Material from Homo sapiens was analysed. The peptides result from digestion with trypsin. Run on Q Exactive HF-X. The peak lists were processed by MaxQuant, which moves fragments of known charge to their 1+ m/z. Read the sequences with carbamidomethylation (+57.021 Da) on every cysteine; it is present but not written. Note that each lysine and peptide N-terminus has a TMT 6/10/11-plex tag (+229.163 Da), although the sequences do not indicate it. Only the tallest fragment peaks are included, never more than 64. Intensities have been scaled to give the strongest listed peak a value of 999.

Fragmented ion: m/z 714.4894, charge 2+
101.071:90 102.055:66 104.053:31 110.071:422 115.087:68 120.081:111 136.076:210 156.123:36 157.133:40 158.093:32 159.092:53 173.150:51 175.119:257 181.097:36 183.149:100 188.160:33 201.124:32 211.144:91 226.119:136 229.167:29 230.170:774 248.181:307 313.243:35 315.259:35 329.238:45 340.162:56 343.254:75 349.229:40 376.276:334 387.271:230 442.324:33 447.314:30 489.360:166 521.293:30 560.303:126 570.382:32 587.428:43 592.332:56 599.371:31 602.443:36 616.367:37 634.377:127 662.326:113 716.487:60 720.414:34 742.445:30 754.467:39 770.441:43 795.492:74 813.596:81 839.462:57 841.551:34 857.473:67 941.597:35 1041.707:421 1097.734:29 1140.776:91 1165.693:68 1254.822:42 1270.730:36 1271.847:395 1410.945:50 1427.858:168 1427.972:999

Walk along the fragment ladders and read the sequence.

Taking the precursor at m/z 714.4894 with its charge of 2+, we get a neutral mass of 1426.964 Da.

y ions: C-terminus first, starting mass water plus a proton (19.018):
y1 175.119: +156.101 = R
y3 387.271: +212.152 = a gap consistent with L/I + V
y? 841.551: +454.280 = a stretch that the mass alone does not identify
Delta (MH+ - last y): 586.42 = K(+229.16) with the terminal +229.16

The b ions, taken from the N-terminus, build up from a proton (1.007):
b1 587.428: +586.421 = K(+229.16) with the terminal +229.16
b3 813.596: +226.168 = maybe L/I + L/I
b5 1041.707: +228.111 = a gap consistent with D + L/I, or E + V, or M + P
b6 1140.776: +99.069 = V
Going from the last b ion to the whole peptide (MH+ minus water): 269.18 = a gap consistent with L/I + R

b 1140.776 plus y 175.119 differs from the neutral mass plus two protons by 113.08 = L/I

These steps get as far as K[226.168][228.111]VLR, leaving the gaps open. Each L may be isoleucine.

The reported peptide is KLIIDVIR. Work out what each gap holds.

LI weighs 226.168, for the gap of 226.168.
ID weighs 228.111, for the gap of 228.111.
Total: 1426.964 Da calculated, 1426.964 Da from the precursor.

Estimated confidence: 95%
Assignments: y1-NH3 (158.093); y1 (175.119); intact tag (230.170); y3 (387.271); b1 (587.428); b3 (813.596); y7 (841.551); b5 (1041.707); b6 (1140.776); precursor (1427.972)